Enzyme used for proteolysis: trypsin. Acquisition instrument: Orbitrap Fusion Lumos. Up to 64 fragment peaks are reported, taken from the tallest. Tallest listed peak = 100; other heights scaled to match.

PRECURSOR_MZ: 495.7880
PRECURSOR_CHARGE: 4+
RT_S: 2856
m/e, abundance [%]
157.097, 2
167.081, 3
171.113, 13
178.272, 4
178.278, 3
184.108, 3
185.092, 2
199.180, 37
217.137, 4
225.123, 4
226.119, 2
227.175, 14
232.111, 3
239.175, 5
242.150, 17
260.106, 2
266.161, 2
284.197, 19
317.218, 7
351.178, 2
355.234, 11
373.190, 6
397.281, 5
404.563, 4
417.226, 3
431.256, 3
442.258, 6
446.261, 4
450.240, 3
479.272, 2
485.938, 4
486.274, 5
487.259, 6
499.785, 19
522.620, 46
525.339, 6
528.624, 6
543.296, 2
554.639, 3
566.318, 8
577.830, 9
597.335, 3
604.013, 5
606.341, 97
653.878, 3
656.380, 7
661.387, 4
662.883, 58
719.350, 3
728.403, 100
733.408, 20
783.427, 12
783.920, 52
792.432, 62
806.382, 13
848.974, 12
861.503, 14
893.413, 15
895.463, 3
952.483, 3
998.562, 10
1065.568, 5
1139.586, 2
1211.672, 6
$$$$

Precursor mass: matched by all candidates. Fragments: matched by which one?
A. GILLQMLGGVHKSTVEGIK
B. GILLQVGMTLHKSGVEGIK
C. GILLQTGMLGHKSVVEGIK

Answer A: GILLQMLGGVHKSTVEGIK. Matching the b and y ions to the spectrum gives 26 for A, 15 for B and 14 for C.

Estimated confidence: 0.99
Annotation: 157.10 (internal GV), 171.11 (b2), 199.18 (internal IL-CO), 227.18 (internal IL), 232.11 (internal QM-CO), 242.15 (internal LQ), 260.11 (internal QM), 266.16 (internal HK), 284.20 (b3), 317.22 (y3), 351.18 (internal GGVH), 355.23 (internal LLQ), 373.19 (internal LQM), 397.28 (b4), 404.56 (y12³⁺), 431.26 (y8²⁺), 442.26 (y13³⁺), 446.26 (y4), 479.27 (b14³⁺), 485.94 (y14³⁺), 486.27 (internal LLQM), 499.79 (y9²⁺), 525.34 (b5), 528.62 (y15³⁺), 566.32 (y16³⁺), 577.83 (y11²⁺), 597.34 (y12-H2O²⁺), 604.01 (y17³⁺), 606.34 (y12²⁺), 653.88 (y13-H2O²⁺), 656.38 (b6), 662.88 (y13²⁺), 728.40 (y14²⁺), 733.41 (y7), 783.43 (y15-H2O²⁺), 783.92 (y15-NH3²⁺), 792.43 (y15²⁺), 848.97 (y16²⁺), 861.50 (y8), 998.56 (y9), 1211.67 (y12)